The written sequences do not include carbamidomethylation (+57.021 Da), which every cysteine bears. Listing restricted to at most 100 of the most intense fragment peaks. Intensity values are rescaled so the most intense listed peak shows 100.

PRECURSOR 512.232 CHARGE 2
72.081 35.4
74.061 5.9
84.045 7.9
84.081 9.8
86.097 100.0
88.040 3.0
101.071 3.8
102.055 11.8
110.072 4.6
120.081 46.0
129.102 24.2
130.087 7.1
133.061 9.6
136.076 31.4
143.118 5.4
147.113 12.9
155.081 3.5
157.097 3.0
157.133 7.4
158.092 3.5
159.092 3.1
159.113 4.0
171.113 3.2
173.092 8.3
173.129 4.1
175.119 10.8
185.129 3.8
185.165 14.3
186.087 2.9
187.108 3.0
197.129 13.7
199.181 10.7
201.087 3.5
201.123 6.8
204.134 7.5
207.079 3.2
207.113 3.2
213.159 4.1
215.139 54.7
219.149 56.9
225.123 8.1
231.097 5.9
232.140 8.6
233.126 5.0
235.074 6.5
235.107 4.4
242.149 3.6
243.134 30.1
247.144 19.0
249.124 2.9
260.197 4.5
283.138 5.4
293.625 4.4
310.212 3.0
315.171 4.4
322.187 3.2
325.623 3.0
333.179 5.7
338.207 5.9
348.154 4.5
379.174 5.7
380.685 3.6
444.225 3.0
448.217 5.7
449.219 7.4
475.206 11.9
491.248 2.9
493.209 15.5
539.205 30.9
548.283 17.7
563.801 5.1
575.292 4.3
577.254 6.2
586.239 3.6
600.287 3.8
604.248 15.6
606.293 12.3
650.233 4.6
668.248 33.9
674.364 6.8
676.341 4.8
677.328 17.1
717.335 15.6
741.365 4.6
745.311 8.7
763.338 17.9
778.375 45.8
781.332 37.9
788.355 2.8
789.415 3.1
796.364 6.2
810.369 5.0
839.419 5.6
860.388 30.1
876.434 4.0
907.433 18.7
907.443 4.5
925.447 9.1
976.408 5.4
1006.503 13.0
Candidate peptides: {"ELLECM[Oxidation]GR": "99%"}
Mods: oxidation on M6
Elemental formula: C40H70N12O15S2
Calculated monoisotopic mass: 1022.4525 Da
Intensity explained: 35%
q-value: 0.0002
Precursor neutral mass: 1022.449 Da
Stretches of unproven order: E1-L2
Peak identities:
  84.045 Imm-E-H2O
  86.097 Imm-L/I
  102.055 a1
  158.092 y1-NH3
  175.119 y1
  215.139 a2
  225.123 b2-H2O
  232.140 y2
  243.134 b2
  325.623 y5-H2O²⁺
  338.207 b3-H2O
  379.174 y3
  475.206 y4-CH4SO
  539.205 y4
  604.248 y5-CH4SO
  650.233 y5-H2O
  668.248 y5
  717.335 y6-CH4SO
  781.332 y6

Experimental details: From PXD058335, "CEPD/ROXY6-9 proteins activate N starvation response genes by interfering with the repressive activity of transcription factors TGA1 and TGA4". Taxonomy: Arabidopsis thaliana. Proteins were digested with trypsin. MS/MS acquired on Q Exactive HF. Charge deconvolution was applied to those fragments whose charge was readable.